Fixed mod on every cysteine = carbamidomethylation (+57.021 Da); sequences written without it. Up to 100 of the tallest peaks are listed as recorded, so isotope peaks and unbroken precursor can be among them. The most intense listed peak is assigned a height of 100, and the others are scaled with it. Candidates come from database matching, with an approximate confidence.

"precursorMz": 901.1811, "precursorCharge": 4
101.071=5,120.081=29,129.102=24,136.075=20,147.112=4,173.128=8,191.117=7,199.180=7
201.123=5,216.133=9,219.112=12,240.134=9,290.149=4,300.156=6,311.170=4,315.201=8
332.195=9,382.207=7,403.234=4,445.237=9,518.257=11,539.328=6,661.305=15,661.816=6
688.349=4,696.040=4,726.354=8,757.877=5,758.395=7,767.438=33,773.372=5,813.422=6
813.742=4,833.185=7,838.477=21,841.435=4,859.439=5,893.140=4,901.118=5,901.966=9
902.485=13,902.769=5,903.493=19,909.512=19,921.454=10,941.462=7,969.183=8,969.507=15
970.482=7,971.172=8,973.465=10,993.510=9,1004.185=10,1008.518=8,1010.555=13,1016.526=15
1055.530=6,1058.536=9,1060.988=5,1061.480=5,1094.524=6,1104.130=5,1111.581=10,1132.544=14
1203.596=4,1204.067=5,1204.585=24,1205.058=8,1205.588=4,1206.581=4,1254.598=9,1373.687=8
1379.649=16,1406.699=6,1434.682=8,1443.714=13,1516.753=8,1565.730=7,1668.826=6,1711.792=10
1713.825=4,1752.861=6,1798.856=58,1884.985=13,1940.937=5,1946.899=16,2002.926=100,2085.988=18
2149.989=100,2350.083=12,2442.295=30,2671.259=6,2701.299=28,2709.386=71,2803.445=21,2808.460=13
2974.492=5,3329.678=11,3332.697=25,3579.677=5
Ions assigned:
y12 1379.649
y15 +FNA 1711.792
y16 +S 1798.856
y17^2+ +F 973.465
y18 +G 2002.926
y19 +F 2149.989
y21 +SL 2350.083
y22^2+ +G 1204.067
y23^2+ +T 1254.598
b2 +SK 216.133
b11 1094.524
b27^3+ 921.454
y17-CH4SO^2+ 941.462
y19-CH4SO 2085.988
b14-H2O^2+ 661.305
b15-H2O 1434.682
immonium F 120.081
Interpretation: SKPFAFGNSSATGSLFGFSFNAPLKNSNSEM(ox)TSR
Certainty: probable, 90%
PTMs: oxidation on M31
Calculated monoisotopic mass: 3600.6943 Da
Error: +0.3 ppm
Share of listed intensity explained: 33%
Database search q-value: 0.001
Organism: Mus musculus
Neutral mass: 3600.695 Da
Stretches of unproven order: S1-K2, P3-A11, S14-L15, F20-A22, P23-S27, N28-R34

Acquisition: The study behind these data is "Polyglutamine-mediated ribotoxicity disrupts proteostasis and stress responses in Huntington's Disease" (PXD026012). Organisms in this study: Homo sapiens and Mus musculus. Conditions of this sample: method: HCD, Orbitrap MS/MS peak list (MaxQuant). For digestion, trypsin was used. Processing: isotope clusters collapsed and converted to charge 1; other peaks left as measured.